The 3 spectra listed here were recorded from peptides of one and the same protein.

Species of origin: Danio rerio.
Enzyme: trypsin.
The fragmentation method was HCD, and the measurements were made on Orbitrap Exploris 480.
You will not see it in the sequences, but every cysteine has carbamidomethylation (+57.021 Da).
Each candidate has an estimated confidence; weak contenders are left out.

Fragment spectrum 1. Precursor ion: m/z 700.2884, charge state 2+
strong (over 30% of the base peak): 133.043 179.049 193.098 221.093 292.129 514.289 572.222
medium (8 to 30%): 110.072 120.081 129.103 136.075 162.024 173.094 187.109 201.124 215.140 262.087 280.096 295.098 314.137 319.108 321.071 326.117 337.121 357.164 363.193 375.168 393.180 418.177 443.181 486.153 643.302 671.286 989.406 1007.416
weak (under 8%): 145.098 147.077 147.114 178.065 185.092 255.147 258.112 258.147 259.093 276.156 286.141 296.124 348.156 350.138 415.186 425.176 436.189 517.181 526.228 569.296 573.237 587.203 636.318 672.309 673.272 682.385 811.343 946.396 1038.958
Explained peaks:
- y1, 179.049
- y2, 280.096
- y3, 337.121
- y4, 436.189
- y9, 1007.416
- b2, 221.093
- b3, 292.129
- b4, 393.180
- y2-H2O, 262.087
- y3-H2O, 319.108
- y4-H2O, 418.177
- y9-H2O, 989.406
- b4-H2O, 375.168
- b9-H2O, 946.396
- a2, 193.098
- internal AT-CO, 145.098
- internal AT, 173.094
- internal PS, 185.092
- internal VGT, 258.147
- internal EE, 259.093
- internal TPS, 286.141
- internal PSE-H2O, 296.124
- internal PSE, 314.137
- internal TPSE, 415.186
- internal PSEE, 443.181
- internal PSEEE, 572.222
- immonium C(cam), 133.043
- immonium Y, 136.075
Best candidate: GYATPSEEEVGTC
Assignment confidence: confident
Not ruled out: none in contention

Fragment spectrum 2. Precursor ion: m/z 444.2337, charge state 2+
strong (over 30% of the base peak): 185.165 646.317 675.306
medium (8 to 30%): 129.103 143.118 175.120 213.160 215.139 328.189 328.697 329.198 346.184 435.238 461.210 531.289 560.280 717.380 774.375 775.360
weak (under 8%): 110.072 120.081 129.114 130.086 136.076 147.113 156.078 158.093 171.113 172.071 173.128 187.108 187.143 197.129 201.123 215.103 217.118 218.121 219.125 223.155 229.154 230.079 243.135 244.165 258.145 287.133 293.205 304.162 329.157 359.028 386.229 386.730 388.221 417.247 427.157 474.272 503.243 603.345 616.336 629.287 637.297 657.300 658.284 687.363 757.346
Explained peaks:
- y1, 175.120
- y3, 346.184
- y4, 461.210
- y5, 560.280
- y6, 675.306
- y7, 774.375
- b2, 213.160
- b3, 328.189
- y1-NH3, 158.093
- y3-NH3, 329.157
- y6-H2O, 657.300
- y6-NH3, 658.284
- y7-NH3, 757.346
- a2, 185.165
- internal GN, 172.071
- internal VD-CO, 187.108
- internal VD, 215.103
- immonium R, 129.114
Best candidate: LVDVDGNR
Assignment confidence: confident
Not ruled out: none in contention

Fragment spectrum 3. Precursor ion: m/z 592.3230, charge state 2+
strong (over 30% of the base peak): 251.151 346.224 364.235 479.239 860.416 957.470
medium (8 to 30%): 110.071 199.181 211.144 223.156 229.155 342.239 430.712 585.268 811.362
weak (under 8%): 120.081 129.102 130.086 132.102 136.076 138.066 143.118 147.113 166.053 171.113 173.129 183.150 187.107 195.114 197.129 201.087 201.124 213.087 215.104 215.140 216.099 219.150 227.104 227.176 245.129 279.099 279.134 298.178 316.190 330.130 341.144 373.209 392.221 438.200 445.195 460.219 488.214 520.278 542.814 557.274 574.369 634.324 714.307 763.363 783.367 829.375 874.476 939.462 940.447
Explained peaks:
- y1, 147.113
- y3, 373.209
- y4, 520.278
- y5, 634.324
- y6, 763.363
- y7, 860.416
- y7^2, 430.712
- y8, 957.470
- y8^2, 479.239
- b2, 227.176
- y1-H2O, 129.102
- y1-NH3, 130.086
- y8-H2O, 939.462
- y8-NH3, 940.447
- a2, 199.181
- internal PEN, 341.144
- internal PPEN, 438.200
- internal PENF, 488.214
- internal PPENF, 585.268
- internal PENFPE, 714.307
- immonium F, 120.081
Best candidate: ILPPENFPEK
Assignment confidence: confident
Not ruled out: none in contention

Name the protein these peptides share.
4-aminobutyrate aminotransferase, mitochondrial isoform X1 (abat, A0AC58IH31).

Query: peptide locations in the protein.
LVDVDGNR (85-92), ILPPENFPEK (133-142), GYATPSEEEVGTC (185-197).

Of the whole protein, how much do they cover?
31 of 500 residues, which is 6%.